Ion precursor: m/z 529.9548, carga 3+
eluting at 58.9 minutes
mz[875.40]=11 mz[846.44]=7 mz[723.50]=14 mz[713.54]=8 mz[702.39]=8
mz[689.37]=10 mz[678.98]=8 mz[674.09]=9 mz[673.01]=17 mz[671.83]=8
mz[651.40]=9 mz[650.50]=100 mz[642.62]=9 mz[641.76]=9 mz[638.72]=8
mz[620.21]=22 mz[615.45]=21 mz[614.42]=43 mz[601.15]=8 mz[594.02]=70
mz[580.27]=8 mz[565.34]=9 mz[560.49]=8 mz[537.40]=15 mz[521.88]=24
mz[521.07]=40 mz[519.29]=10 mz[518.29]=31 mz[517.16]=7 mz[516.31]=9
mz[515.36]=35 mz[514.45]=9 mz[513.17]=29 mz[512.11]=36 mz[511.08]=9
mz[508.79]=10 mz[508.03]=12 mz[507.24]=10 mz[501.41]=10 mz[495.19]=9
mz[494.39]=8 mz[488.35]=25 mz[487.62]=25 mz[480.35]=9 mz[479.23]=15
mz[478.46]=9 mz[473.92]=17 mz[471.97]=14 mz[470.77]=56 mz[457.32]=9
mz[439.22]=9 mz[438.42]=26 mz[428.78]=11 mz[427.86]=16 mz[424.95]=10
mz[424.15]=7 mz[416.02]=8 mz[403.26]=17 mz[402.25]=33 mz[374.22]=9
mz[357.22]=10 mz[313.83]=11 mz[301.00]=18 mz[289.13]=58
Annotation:
y3 +GGR: 289.13
y4 +L: 402.25
y5 +L: 515.36
y6 +V: 614.42
y7 +V: 713.54
y7^2+: 357.22
y9^2+ +NI: 470.77
y12^2+ +M(ox)KE: 673.01
b7: 875.40
b7^2+: 438.42
b9^2+ +VV: 537.40
b10^2+ +L: 594.02
b11^2+ +L: 650.50
b12^2+ +G: 678.98
y5 13C: 516.31
y6 13C: 615.45
Likeliest peptide: NEM(ox)KENIVVLLGGR - 99%
PTMs: oxidation on M3
Monoisotopic mass: 1586.8450 Da
Error: -1.5 ppm
Cleavages seen: 8 of 13
Observed mass: 1586.843 Da
Order not fixed by the main ion series: N1-E2, M3-E5, N6-I7, G13-R14

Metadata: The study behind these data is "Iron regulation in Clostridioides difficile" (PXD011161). The origin of the sample is Clostridioides difficile 050-P50-2011. Experimental condition: material: cells (cytoplasmic proteome); genotype: wild type; treatment: high iron; dose: 15 µM iron; time: exponential growth phase; medium: Clostridium difficile minimal medium (CDMM). Proteins were cut into peptides with trypsin. Setup: LTQ Orbitrap Elite, CID. Low-resolution MS/MS; allow 0.5 m/z on fragment masses.